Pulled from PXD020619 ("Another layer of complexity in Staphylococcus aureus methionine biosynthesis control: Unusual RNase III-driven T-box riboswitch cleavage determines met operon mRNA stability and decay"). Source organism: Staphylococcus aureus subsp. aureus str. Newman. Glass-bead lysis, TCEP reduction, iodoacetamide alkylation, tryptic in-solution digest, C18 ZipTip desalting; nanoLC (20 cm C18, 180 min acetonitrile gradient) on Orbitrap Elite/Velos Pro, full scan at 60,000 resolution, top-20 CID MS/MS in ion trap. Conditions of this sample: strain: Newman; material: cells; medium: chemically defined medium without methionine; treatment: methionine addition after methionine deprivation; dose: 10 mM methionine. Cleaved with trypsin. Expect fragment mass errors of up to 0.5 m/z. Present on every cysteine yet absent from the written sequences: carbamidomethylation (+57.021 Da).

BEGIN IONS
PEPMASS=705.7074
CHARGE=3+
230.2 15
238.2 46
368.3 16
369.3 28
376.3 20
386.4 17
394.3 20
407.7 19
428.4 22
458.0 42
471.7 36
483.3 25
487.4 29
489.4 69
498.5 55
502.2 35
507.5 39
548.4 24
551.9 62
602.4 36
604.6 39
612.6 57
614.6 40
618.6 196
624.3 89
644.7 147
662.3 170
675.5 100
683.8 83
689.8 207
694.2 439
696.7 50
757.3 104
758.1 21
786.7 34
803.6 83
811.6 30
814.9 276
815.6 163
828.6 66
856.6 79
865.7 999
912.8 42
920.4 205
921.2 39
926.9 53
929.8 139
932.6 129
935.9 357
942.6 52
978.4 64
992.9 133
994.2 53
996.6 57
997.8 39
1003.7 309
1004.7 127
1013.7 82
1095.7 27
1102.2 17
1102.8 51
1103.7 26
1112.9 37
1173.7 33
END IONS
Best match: no confident match
Neutral mass: 2114.100 Da